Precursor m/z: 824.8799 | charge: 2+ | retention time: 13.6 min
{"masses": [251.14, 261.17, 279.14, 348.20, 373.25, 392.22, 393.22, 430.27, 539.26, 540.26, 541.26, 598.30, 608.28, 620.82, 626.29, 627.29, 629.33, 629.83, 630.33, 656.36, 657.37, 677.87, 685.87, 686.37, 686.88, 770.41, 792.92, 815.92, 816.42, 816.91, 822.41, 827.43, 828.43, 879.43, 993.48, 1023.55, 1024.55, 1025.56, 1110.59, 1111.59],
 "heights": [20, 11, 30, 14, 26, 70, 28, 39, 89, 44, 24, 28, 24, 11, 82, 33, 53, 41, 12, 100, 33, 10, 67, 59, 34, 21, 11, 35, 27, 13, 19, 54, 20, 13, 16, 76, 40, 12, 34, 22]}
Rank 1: DYIM(+15.99)SPVGNPEGPEK
Reliability: 99%
Runners-up: none found
Mods: oxidation on M4
Formula: C71H109N17O26S
Bonds covered: 9 of 14
From protein: Fructose-bisphosphate aldolase (FBA1, P14540)
Protein's organism: Saccharomyces cerevisiae
Order taken from the database: D1-Y2, P6-V7, P10-E11, P13-K15
Peak labels: 373.25 [y3], 430.27 [y4], 656.36 [y6], 770.41 [y7], 827.43 [y8], 1023.55 [y10], 1110.59 [y11], 629.33 [y12++], 685.87 [y13++], 279.14 [b2], 392.22 [b3], 539.26 [b4], 626.29 [b5], 822.41 [b7], 879.43 [b8], 993.48 [b9], 261.17 [b2-H2O], 608.28 [b5-H2O], 251.14 [a2], 598.30 [a5], 815.92 [prec-H2O++], 627.29 [b5 isotope], 657.37 [y6 isotope], 828.43 [y8 isotope], 1024.55 [y10 isotope], 1111.59 [y11 isotope]

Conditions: The origin of the sample is Saccharomyces cerevisiae. Experimental condition: strain: BY4741; material: isolated vacuoles; genotype: wild type; time: stationary phase. Peptides were generated by digestion with trypsin. Fragment masses are of low resolution, good to about 0.5 m/z.